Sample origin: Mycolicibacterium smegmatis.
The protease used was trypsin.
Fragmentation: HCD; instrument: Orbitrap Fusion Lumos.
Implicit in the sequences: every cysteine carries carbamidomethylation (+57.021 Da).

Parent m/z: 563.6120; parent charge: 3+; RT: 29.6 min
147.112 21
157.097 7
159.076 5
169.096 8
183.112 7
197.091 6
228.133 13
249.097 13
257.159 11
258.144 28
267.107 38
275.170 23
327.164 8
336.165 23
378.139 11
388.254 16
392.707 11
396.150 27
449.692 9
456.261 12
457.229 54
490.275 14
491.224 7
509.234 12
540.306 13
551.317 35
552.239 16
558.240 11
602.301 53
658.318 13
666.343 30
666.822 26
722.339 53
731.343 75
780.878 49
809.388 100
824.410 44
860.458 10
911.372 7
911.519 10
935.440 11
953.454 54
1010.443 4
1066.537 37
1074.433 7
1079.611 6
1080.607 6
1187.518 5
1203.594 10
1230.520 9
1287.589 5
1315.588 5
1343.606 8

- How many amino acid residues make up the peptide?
  Residues: 15.

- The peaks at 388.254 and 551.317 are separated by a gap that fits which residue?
  The peaks are 163.063 apart, matching tyrosine (Y) with residue mass 163.063.

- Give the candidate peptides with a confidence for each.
  AGVEEHLESADYLQK - good, 90%

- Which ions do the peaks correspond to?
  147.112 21 y1
157.097 7 internal GV
159.076 5 internal SA
169.096 8 none
183.112 7 none
197.091 6 none
228.133 13 b3
249.097 13 internal EH-H2O
257.159 11 y2-H2O
258.144 28 y2-NH3
267.107 38 internal EH
275.170 23 y2
327.164 8 none
336.165 23 none
378.139 11 internal EEH-H2O
388.254 16 y3
392.707 11 none
396.150 27 internal EEH
449.692 9 none
456.261 12 none
457.229 54 none
490.275 14 none
491.224 7 none
509.234 12 internal EEHL
540.306 13 none
551.317 35 y4
552.239 16 none
558.240 11 none
602.301 53 y10 2+
658.318 13 none
666.343 30 y5
666.822 26 y11 2+
722.339 53 y12-H2O 2+
731.343 75 y12 2+
780.878 49 y13 2+
809.388 100 y14 2+
824.410 44 y7
860.458 10 none
911.372 7 none
911.519 10 none
935.440 11 y8-H2O
953.454 54 y8
1010.443 4 none
1066.537 37 y9
1074.433 7 none
1079.611 6 none
1080.607 6 none
1187.518 5 none
1203.594 10 y10
1230.520 9 none
1287.589 5 none
1315.588 5 none
1343.606 8 none

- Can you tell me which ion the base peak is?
  It is y14 2+ at m/z 809.388: the last 14 residues (GVEEHLESADYLQK), charge 2+.